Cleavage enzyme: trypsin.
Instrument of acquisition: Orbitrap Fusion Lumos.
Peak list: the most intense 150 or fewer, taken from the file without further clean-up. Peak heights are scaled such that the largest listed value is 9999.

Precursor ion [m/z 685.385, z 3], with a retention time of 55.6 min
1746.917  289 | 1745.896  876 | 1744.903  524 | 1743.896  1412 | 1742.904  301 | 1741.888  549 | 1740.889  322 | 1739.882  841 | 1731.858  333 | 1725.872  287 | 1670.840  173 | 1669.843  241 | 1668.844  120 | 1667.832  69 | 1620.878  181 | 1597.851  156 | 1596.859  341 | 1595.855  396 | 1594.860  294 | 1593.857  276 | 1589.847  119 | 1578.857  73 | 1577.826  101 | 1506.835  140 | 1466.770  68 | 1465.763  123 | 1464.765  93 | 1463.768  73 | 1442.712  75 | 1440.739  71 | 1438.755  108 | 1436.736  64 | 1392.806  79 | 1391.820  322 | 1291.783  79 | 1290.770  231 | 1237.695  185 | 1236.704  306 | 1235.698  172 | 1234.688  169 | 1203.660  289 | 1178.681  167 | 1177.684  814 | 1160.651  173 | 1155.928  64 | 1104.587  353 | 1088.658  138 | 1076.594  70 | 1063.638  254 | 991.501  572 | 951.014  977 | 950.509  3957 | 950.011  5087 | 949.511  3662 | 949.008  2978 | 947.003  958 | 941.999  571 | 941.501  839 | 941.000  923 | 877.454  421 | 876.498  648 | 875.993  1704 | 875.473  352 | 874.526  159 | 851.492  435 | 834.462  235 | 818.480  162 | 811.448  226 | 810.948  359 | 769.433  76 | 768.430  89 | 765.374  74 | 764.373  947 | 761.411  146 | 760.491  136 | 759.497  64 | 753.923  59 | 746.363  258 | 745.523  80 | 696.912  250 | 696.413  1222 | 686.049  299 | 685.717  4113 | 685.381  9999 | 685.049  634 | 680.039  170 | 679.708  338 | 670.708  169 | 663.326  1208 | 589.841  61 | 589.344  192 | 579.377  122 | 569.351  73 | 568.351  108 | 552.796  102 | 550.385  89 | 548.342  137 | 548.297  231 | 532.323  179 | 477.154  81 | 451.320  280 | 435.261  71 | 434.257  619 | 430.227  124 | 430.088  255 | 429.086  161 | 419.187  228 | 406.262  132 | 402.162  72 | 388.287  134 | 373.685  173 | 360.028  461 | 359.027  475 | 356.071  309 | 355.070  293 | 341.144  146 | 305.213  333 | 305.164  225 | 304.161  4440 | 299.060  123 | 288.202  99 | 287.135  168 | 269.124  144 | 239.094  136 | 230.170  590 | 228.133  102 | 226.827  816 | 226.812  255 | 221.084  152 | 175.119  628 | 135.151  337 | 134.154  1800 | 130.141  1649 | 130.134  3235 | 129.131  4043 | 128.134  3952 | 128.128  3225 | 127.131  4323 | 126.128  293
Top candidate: (tmtpro)-ENDTINLVK(tmtpro)DER 0.99
Modifications: a TMTpro tag on the N-terminus and a TMTpro tag on K9; Chemical formula: C75[13C]14H150N20[15N]4O30; Share of listed intensity explained: 61%; Order taken from the database: none
Peak assignments:
  126.128 reporter ion
  127.131 reporter ion
  128.128 reporter ion
  128.134 reporter ion
  129.131 reporter ion
  130.134 reporter ion
  130.141 reporter ion
  134.154 reporter ion
  135.151 reporter ion
  175.119 y1+
  228.133 IN internal
  287.135 y2-NH3+
  304.161 y2+
  305.164 y2+ 13C
  305.213 cleaved tag
  402.162 y3-NH3+
  406.262 a1+
  419.187 y3+
  434.257 b1+
  435.261 b1+ 13C
  532.323 y6++
  548.297 b2+
  589.344 y7++
  589.841 y7++ 13C
  663.326 b3+
  679.708 precursor-NH3+++
  680.039 precursor-NH3+++ 13C
  685.381 precursor+++
  685.717 precursor+++ 13C
  686.049 precursor+++ 13C2
  696.413 y9++
  696.912 y9++ 13C
  746.363 b4-H2O+
  753.923 y10++
  760.491 LVK(tmtpro)D internal
  764.373 b4+
  765.374 b4+ 13C
  810.948 y11++
  811.448 y11++ 13C
  818.480 b9++
  834.462 y4-NH3+
  851.492 y4+
  875.993 b10++
  876.498 b10++ 13C
  877.454 b5+
  991.501 b6+
  1063.638 y6+
  1076.594 a7+
  1104.587 b7+
  1160.651 y7-NH3+
  1177.684 y7+
  1178.681 y7+ 13C
  1203.660 b8+
  1290.770 y8+
  1291.783 y8+ 13C
  1391.820 y9+
  1506.835 y10+
  1620.878 y11+